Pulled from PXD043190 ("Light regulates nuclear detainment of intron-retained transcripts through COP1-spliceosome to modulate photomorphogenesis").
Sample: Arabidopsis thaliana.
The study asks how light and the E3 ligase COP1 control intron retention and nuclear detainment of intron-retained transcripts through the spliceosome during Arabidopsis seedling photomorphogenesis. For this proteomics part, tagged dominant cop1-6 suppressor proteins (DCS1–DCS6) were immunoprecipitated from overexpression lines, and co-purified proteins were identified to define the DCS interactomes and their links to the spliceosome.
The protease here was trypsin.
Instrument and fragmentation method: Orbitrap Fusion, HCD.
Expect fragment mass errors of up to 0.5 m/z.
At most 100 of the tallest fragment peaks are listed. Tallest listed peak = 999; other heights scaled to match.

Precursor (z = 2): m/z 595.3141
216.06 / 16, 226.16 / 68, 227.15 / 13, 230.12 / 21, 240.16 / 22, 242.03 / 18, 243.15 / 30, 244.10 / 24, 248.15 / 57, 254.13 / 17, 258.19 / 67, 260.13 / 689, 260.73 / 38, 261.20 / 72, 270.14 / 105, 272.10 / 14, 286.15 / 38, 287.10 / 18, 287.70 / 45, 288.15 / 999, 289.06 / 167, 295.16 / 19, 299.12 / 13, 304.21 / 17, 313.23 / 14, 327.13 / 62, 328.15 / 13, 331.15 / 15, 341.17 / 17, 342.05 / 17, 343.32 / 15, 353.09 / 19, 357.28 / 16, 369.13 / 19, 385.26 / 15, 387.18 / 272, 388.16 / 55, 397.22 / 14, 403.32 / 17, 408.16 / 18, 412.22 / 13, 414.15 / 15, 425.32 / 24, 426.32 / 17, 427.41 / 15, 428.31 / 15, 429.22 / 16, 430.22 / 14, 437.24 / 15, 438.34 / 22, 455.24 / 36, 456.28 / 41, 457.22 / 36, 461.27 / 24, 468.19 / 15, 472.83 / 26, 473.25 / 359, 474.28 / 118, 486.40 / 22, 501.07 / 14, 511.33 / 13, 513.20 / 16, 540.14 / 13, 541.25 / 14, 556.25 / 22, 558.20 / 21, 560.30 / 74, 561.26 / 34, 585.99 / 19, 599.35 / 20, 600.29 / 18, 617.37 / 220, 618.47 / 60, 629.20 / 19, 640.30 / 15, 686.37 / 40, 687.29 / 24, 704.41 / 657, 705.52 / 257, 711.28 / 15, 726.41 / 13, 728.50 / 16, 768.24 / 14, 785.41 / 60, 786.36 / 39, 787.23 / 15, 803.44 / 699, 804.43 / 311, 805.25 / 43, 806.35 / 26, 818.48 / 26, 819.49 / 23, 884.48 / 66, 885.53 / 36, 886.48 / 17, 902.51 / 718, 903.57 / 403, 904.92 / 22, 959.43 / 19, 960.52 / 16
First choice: TWVVSGSPQTK - secure, 99%
PTMs: none; Calculated mass: 1188.6139 Da; Share of listed intensity explained: 78%; Bonds covered: 7 of 10; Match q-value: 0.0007; Measured neutral mass: 1188.614 Da; Termini: one end was not made by the enzyme; Residues the ladder does not order: T1-W2, P8-Q9, T10-K11
Fragment assignments: {"y2": 248.15, "y4": 473.25, "y5": 560.30, "y6": 617.37, "y7": 704.41, "y8": 803.44, "y9": 902.51, "b2": 288.15, "b3": 387.18, "b4": 486.40, "y2-H2O": 230.12, "y4-H2O": 455.24, "y4-NH3": 456.28, "y7-H2O": 686.37, "y8-H2O": 785.41, "y9-H2O": 884.48, "b2-H2O": 270.14, "a2": 260.13, "b3 13C": 388.16, "y4 13C": 474.28, "y5 13C": 561.26, "y6 13C": 618.47, "y7 13C": 705.52, "y8 13C": 804.43, "y9 13C": 903.57}